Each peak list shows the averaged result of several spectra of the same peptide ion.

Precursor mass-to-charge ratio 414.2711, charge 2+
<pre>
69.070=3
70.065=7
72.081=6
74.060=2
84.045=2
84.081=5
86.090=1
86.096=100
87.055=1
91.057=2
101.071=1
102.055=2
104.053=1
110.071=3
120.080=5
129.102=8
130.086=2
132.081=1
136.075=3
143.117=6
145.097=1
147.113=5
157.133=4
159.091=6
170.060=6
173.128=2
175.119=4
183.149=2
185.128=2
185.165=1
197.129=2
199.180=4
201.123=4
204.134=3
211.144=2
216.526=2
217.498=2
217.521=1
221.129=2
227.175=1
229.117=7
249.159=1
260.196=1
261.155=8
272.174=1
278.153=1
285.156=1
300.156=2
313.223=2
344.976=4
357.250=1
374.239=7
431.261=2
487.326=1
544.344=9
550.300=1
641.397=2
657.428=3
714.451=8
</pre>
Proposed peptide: IGIGILGGK (99%)
PTMs: none
Theoretical neutral mass: 826.5276 Da
Cleavages seen: 8 of 8
From protein: ATP synthase subunit c (atpE, P68699)
Taxon: Escherichia coli
Peak identities: 84.08 = immonium K-NH3; 86.10 = immonium L/I; 129.10 = y1-H2O; 130.09 = y1-NH3; 143.12 = a2; 147.11 = y1; 199.18 = internal-IL-CO; 204.13 = y2; 227.18 = internal-IL; 261.16 = y3; 374.24 = y4; 487.33 = y5; 544.34 = y6; 657.43 = y7; 714.45 = y8

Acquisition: Sample source (organism): Escherichia coli. Fragmentation | HCD.